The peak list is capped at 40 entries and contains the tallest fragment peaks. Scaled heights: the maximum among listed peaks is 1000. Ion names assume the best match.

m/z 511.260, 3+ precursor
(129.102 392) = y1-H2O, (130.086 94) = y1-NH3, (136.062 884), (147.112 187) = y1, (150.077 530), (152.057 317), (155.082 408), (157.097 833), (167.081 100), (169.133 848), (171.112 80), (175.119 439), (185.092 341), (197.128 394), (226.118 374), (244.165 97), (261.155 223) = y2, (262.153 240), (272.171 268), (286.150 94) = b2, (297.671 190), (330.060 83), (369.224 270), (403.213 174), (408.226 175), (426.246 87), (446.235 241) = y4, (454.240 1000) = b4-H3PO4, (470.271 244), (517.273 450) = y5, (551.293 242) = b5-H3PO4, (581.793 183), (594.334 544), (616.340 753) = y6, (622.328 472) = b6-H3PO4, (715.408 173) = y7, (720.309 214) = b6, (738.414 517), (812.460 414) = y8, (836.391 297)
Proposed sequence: REVS(ph)PAPVVAGQNK, 0.99
Modified residues: phosphorylation on S4
Chemical formula: C62H107N20O23P
Explained intensity: 36%
Bonds covered: 8 of 13
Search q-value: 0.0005
Organism: Mus musculus
Neutral mass: 1530.758 Da
Residues the ladder does not order: R1-E2, V3-A6, G11-Q12

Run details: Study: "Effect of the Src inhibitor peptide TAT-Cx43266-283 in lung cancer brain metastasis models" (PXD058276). The sample was sourced from Mus musculus. Conditions of this sample: extract: phosphopeptides (titanium dioxide enrichment). Cleaved with trypsin. Mass spectrometer used: Q Exactive.